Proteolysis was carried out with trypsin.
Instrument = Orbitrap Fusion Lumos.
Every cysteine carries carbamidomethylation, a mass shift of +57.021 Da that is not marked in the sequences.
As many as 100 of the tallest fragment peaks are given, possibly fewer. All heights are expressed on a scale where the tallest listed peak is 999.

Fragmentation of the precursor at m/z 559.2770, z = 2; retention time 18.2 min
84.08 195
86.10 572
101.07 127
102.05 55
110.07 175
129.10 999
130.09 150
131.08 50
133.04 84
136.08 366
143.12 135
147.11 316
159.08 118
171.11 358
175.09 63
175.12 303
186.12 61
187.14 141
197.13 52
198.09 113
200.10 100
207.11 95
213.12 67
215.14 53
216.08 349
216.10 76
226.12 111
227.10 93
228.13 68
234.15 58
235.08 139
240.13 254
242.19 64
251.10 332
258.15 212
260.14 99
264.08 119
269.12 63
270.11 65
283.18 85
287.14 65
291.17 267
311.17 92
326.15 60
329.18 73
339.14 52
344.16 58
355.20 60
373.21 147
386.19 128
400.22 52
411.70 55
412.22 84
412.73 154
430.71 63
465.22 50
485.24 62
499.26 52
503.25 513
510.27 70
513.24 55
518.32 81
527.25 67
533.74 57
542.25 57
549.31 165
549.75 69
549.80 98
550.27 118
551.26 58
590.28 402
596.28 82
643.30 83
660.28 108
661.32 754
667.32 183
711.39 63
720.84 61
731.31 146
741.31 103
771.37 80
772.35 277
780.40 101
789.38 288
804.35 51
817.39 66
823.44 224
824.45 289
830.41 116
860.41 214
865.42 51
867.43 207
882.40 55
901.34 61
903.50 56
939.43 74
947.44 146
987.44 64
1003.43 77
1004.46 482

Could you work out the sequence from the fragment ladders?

At charge 2+, a precursor m/z of 559.2770 gives a neutral mass of 1116.539 Da.

y series, C-terminal end first, starting from the mass of water plus a proton (19.018):
y1 147.11: +128.09 = K
y2 234.15: +87.04 = S
y3 291.17: +57.02 = G
y5 503.25: +212.08 = a gap that could be D + P
y6 590.28: +87.03 = S
y7 661.32: +71.04 = A
y8 789.38: +128.06 = Q
y9 860.41: +71.03 = A
y10 947.44: +87.03 = S
y11 1004.46: +57.02 = G
From: last y ion; to: whole peptide (MH+); difference: 113.09 = L/I

b ladder from the N-terminus, baseline proton = 1.007:
b2 171.11: +170.10 = a gap that could be A + V, or G + L/I
b3 258.15: +87.04 = S
b4 329.18: +71.03 = A

Partial sequence: LGSAQAS[212.08 Da]GSK. L stands for leucine or isoleucine, which have the same mass.

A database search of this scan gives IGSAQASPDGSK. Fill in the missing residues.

Gap 212.08 -> PD (212.080)
Total: 1116.541 Da calculated, 1116.539 Da from the precursor.

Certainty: 99%
Ion assignments: 129.10 = y(1)-H2O; 661.32 = y(7); 86.10 = immonium L/I; 503.25 = y(5); 1004.46 = y(11); 590.28 = y(6); 171.11 = b(2); 147.11 = y(1); 789.38 = y(8); 772.35 = y(8)-NH3; 291.17 = y(3); 240.13 = b(3)-H2O; 860.41 = y(9); 258.15 = b(3); 84.08 = immonium K-NH3; 130.09 = y(1)-NH3; 947.44 = y(10); 143.12 = a(2); 386.19 = y(8)-H2O(2+); 101.07 = immonium Q; 550.27 = p-H2O(2+); 159.08 = internal SA; 198.09 = internal GSA-H2O; 200.10 = internal AQ; 311.17 = b(4)-H2O; 643.30 = y(7)-H2O; 771.37 = y(8)-H2O; 216.10 = internal GSA; 329.18 = b(4); 510.27 = b(6)-H2O; 287.14 = internal SAQ; 270.11 = internal PDG; 987.44 = y(11)-NH3; 269.12 = internal SAQ-H2O; 430.71 = y(9)(2+); 485.24 = y(5)-H2O; 234.15 = y(2); 344.16 = internal GSAQ; 465.22 = y(10)-H2O(2+); 131.08 = internal SA-CO